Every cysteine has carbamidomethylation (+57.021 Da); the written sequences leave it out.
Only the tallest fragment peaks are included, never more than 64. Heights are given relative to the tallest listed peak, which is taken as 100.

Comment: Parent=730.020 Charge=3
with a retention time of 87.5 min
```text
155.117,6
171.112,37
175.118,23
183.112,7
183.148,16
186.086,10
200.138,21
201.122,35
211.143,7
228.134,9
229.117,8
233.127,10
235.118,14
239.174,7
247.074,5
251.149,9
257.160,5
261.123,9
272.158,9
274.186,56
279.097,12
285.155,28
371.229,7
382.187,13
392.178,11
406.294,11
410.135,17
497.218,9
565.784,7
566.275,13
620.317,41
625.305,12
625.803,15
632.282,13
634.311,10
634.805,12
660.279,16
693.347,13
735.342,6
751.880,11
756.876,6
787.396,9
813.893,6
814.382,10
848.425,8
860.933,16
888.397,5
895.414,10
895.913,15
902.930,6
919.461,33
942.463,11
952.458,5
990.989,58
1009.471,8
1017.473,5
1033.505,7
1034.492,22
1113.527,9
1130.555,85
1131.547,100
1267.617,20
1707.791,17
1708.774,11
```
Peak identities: b2 171.112; y1 175.118; int(TV-H2O) 183.112; int(AN) 186.086; int(NL-CO) 200.138; int(TV) 201.122; int(NL) 228.134; int(LD) 229.117; int(HP) 235.118; int(DM) 247.074; int(IH) 251.149; a3 257.160; y2 274.186; int(YD) 279.097; b3 285.155; int(MIH) 382.187; int(LYD) 392.178; int(YDM) 410.135; int(DMIH) 497.218; y10(2+) 566.275; y5 620.317; y11-H2O(2+) 625.803; y11(2+) 634.805; y6 735.342; y14(2+) 814.382; y7 848.425; y15(2+) 895.913; y8 919.461; y16(2+) 952.458; y17(2+) 1009.471; y9-NH3 1017.473; y9 1034.492; y10-H2O 1113.527; y10 1131.547
Best match: VANLYDMIHPN(deam)ALDNMTVR (uncertain, 60%)
Measured neutral mass: 2187.038 Da

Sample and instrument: The sample was taken from Nitrospira moscoviensis. Conditions of this sample: run type: fraction series; strain: M-1; genome: NZ_CP011801.1; material: cells; medium: NOB mineral salts medium with nitrite; setting: membrane bioreactor, steady state; extract: soluble protein fraction, high pH reversed-phase fractionated; fraction: high pH fraction 6. Proteolysis was carried out with trypsin. Note that the instrument was Q Exactive.